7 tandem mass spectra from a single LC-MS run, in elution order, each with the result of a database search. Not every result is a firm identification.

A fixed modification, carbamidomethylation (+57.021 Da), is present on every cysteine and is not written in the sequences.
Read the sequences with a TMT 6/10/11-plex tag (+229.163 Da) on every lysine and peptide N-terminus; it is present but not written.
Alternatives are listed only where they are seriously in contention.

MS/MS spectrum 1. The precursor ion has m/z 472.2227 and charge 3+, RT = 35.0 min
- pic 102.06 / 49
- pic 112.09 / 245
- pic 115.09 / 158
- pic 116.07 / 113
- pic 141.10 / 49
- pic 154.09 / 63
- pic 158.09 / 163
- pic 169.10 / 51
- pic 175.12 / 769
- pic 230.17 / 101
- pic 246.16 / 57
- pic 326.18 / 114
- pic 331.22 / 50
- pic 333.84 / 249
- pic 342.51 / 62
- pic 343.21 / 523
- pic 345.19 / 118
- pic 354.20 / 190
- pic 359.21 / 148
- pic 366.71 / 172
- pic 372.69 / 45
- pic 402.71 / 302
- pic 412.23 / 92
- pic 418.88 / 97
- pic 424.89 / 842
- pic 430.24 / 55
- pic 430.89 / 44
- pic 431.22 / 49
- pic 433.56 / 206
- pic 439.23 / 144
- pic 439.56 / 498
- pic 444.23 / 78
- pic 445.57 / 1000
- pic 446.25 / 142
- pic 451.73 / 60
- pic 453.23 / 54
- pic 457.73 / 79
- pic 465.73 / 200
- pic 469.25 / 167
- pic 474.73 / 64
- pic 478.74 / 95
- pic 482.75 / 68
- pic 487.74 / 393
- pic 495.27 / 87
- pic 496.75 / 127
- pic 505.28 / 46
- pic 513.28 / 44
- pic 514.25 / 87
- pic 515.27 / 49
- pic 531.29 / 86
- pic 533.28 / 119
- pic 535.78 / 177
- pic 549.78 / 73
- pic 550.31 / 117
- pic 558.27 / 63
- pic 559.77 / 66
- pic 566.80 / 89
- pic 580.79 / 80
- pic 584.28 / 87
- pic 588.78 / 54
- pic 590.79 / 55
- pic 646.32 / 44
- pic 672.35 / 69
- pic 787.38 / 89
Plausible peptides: {"ESSRDTS[Phospho]PAR": "favoured", "ESSRDT[Phospho]SPAR": "outside chance"}
Too few site-determining ions to place the modification firmly.
Peak labels for the first candidate: E immonium (102.06) | R-17 immonium (112.09) | y1-17 (158.09) | y1 (175.12) | intact tag (230.17) | y2 (246.16) | y3-17 (326.18) | a1 (331.22) | y3 (343.21) | b4^2+ (345.19) | b1 (359.21) | b5^2+ (402.71) | y4-98 (412.23) | parent-98^3+ (439.56) | b6-18^2+ (444.23) | b2 (446.25) | b6^2+ (453.23) | b7-98^2+ (487.74) | a3 (505.28) | y5-98 (513.28) | b3-18 (515.27) | b3 (533.28) | b4-17 (672.35) | b5-17 (787.38)

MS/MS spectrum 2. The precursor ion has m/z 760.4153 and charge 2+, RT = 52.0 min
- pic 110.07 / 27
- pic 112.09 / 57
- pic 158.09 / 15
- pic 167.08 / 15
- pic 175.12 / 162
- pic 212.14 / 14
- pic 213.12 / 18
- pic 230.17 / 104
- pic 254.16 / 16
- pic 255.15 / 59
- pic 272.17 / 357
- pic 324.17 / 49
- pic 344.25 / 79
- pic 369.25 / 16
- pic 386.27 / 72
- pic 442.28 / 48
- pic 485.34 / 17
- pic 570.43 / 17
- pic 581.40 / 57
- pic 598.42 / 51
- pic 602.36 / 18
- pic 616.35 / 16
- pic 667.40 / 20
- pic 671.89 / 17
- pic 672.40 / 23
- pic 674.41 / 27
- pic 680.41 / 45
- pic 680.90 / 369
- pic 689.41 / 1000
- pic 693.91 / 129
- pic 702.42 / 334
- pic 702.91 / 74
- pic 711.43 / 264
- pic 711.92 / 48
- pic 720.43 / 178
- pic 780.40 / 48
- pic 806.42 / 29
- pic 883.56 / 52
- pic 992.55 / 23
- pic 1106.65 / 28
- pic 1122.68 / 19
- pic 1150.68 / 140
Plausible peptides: {"RVLPTSPTS[Phospho]PR": "secure"}
Peak labels: R-17 immonium (112.09) | y1-17 (158.09) | y1 (175.12) | intact tag (230.17) | y2-18 (254.16) | y2-17 (255.15) | y2 (272.17) | b1 (386.27) | b6^2+ (442.28) | b2 (485.34) | a3 (570.43) | b3-17 (581.40) | b3 (598.42) | parent-98^2+ (711.43) | b6 (883.56) | b9-98 (1150.68)

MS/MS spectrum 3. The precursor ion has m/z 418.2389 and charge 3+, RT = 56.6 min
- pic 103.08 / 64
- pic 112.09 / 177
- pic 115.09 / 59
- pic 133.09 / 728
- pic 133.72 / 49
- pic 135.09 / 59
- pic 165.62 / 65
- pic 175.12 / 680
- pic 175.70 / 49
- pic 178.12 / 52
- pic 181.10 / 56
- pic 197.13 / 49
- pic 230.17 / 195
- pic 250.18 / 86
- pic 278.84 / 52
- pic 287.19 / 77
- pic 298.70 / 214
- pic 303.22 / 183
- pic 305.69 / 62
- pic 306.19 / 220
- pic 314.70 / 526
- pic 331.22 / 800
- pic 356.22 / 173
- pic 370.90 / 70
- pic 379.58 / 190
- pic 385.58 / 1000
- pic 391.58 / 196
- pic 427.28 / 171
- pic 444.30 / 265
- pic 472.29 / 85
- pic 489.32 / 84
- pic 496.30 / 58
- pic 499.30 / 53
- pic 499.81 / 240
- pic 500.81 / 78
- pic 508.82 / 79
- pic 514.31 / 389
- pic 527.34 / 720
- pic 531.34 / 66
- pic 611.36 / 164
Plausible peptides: {"TLT[Phospho]PSLRR": "probable", "T[Phospho]LTPSLRR": "outside chance"}
Too few site-determining ions to place the modification firmly.
Peak labels for the first candidate: R-17 immonium (112.09) | y1 (175.12) | intact tag (230.17) | a1 (303.22) | y5-18^2+ (305.69) | y5-17^2+ (306.19) | y5^2+ (314.70) | b1 (331.22) | y6-98^2+ (356.22) | parent-98^3+ (385.58) | y3-17 (427.28) | b2 (444.30) | y4-17 (514.31) | b3-98 (527.34) | y4 (531.34) | y5-17 (611.36)

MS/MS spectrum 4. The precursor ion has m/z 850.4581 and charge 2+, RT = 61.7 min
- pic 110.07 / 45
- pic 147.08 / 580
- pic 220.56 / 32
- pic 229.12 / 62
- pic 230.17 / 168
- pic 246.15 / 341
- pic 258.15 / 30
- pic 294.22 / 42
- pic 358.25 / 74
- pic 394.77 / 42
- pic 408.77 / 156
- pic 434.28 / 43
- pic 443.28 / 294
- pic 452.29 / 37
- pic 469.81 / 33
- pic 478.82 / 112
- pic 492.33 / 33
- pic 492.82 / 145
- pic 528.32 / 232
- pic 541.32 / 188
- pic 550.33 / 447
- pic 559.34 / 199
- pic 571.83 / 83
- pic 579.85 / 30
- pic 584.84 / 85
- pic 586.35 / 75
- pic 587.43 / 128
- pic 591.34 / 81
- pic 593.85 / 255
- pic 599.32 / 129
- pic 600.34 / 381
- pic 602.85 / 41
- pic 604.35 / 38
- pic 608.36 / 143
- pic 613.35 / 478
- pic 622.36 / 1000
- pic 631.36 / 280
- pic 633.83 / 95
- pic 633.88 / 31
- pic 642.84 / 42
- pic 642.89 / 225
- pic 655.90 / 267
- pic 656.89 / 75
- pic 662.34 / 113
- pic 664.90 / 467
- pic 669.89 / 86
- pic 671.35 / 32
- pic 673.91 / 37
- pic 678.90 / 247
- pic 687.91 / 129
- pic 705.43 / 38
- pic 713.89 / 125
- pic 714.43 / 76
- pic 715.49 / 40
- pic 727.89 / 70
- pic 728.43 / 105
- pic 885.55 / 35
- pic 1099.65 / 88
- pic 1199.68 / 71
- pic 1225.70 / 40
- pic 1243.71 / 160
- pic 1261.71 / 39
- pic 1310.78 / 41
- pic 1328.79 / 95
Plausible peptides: {"KQTS[Phospho]VDSGIVQ": "probable", "KQT[Phospho]SVDSGIVQ": "outside chance"}
Too few site-determining ions to place the modification firmly.
Peak labels for the first candidate: y1 (147.08) | y2-17 (229.12) | intact tag (230.17) | y2 (246.15) | int. SGI (258.15) | b5-98^2+ (492.82) | b6-98^2+ (550.33) | b1 (587.43) | b7-98^2+ (593.85) | b6^2+ (599.32) | b8-98^2+ (622.36) | b7-18^2+ (633.83) | b7^2+ (642.84) | b8-18^2+ (662.34) | b8^2+ (671.35) | b9-98^2+ (678.90) | b2 (715.49) | b9^2+ (727.89) | b10-98^2+ (728.43) | b4-98 (885.55) | b6-98 (1099.65) | b8-98 (1243.71)

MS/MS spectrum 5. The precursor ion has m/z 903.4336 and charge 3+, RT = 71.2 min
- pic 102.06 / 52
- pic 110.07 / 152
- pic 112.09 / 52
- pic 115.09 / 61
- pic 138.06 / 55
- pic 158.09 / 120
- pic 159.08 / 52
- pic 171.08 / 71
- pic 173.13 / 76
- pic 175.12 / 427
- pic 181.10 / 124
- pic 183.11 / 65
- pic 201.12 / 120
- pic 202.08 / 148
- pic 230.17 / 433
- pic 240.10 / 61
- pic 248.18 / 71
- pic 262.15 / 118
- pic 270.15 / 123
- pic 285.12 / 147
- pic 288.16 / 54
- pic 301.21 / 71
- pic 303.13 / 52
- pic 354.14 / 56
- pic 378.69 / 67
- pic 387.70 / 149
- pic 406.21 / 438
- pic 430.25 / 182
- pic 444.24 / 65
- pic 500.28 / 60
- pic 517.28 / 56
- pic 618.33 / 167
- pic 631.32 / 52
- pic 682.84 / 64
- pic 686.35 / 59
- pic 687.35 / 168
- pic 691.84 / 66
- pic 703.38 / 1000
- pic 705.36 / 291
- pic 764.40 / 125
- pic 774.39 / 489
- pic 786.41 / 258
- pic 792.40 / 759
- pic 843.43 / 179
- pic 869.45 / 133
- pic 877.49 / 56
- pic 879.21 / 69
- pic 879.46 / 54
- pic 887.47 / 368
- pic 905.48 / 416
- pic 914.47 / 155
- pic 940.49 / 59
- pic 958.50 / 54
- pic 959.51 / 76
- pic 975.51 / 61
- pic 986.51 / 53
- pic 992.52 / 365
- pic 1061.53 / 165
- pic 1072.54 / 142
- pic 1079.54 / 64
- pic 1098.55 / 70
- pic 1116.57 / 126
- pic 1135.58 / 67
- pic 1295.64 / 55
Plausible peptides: {"AESTSSISSTNSLSAATT[Phospho]PTVGSSR": "secure"}
Peak labels: E immonium (102.06) | R-17 immonium (112.09) | y1-17 (158.09) | int. SA (159.08) | int. SI-28 (173.13) | y1 (175.12) | int. SI-18 (183.11) | int. SI (201.12) | int. NS (202.08) | intact tag (230.17) | y2 (262.15) | int. SSI-18 (270.15) | int. STN-18 (285.12) | int. SSI (288.16) | b1 (301.21) | int. STN (303.13) | y4 (406.21) | b2 (430.25) | y9-98^2+ (444.24) | b3 (517.28) | b4 (618.33) | y7-17 (686.35) | b5-18 (687.35) | y7 (703.38) | b5 (705.36) | a6 (764.40) | b6-18 (774.39) | y8-98 (786.41) | b6 (792.40) | a7 (877.49) | b7-18 (887.47) | b7 (905.48) | y10-98 (958.50) | b8 (992.52) | b9-18 (1061.53) | b9 (1079.54) | y12-98 (1116.57)

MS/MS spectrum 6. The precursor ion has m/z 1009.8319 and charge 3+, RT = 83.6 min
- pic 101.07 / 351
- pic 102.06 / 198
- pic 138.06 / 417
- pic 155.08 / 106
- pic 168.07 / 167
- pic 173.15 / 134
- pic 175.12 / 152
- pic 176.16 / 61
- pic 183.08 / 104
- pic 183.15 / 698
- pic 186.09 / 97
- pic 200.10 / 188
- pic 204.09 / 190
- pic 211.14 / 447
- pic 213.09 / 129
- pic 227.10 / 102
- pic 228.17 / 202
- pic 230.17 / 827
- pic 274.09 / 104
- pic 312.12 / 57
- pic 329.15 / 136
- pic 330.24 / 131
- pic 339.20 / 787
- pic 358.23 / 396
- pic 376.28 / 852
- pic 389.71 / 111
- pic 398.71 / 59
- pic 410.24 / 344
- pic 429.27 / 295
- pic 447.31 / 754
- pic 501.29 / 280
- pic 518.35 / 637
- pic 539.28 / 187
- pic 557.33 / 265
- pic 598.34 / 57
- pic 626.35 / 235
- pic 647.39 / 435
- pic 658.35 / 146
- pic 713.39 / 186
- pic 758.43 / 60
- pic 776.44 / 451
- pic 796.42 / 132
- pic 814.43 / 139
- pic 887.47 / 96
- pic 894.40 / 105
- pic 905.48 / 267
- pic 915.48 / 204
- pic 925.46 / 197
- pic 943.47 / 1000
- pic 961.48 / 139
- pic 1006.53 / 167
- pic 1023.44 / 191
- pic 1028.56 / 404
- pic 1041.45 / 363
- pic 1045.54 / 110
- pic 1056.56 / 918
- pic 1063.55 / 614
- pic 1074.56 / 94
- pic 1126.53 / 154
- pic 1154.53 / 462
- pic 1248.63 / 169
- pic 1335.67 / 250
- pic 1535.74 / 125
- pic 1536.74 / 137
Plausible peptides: {"QAQS[Phospho]STEIPLQAESGQGTEEEAAK": "probable", "QAQSS[Phospho]TEIPLQAESGQGTEEEAAK": "outside chance"}
Too few site-determining ions to place the modification firmly.
Peak labels for the first candidate: Q immonium (101.07) | E immonium (102.06) | int. IP-28 (183.15) | int. GQ (186.09) | int. AQ (200.10) | int. IP (211.14) | intact tag (230.17) | int. QAE (329.15) | a1 (330.24) | int. PLQ (339.20) | b1 (358.23) | y1 (376.28) | int. PLQA (410.24) | b2 (429.27) | y2 (447.31) | y3 (518.35) | int. PLQAE (539.28) | b3 (557.33) | b4-98 (626.35) | y4 (647.39) | b5-98 (713.39) | y5-18 (758.43) | y5 (776.44) | b6-98 (814.43) | y6-18 (887.47) | b6-18 (894.40) | y6 (905.48) | b7-98 (943.47) | y7 (1006.53) | b7-18 (1023.44) | b7 (1041.45) | y8-18 (1045.54) | b8-98 (1056.56) | y8 (1063.55) | a8 (1126.53) | b8 (1154.53) | y10 (1248.63) | y11 (1335.67) | y13 (1535.74) | y13 13C (1536.74)

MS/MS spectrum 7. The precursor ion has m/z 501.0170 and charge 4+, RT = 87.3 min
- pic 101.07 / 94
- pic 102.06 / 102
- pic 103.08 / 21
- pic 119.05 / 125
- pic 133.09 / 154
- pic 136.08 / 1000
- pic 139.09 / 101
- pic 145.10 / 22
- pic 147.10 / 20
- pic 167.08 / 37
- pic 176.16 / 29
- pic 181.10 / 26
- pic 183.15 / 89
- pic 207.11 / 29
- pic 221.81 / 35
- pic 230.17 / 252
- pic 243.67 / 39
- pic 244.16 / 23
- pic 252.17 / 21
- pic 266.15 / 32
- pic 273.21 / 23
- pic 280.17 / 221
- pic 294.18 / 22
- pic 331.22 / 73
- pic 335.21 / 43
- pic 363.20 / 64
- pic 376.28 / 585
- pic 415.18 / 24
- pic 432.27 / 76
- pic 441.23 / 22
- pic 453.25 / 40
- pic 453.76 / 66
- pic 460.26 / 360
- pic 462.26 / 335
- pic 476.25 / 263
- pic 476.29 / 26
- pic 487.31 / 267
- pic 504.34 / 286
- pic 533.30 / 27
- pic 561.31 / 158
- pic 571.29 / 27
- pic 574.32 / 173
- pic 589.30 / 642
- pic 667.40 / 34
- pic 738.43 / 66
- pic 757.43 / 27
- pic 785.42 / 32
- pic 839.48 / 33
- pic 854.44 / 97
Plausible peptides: {"TEEPVS[Phospho]PLTAYQK": "secure"}
Peak labels: Q immonium (101.07) | E immonium (102.06) | Y immonium (136.08) | intact tag (230.17) | y2-17^2+ (244.16) | b1 (331.22) | y1 (376.28) | a2 (432.27) | b2 (460.26) | y2-17 (487.31) | y2 (504.34) | a3 (561.31) | b3-18 (571.29) | b3 (589.30) | y3 (667.40) | y4 (738.43) | a5 (757.43) | b5 (785.42) | y5 (839.48) | b6-98 (854.44)

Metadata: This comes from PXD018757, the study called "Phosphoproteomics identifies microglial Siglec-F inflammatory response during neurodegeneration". The sample is from Mus musculus. The sample: method: TMT labelled, phosphopeptide enrichment, LC-MS/MS. enzyme=trypsin. The method of fragmentation was HCD.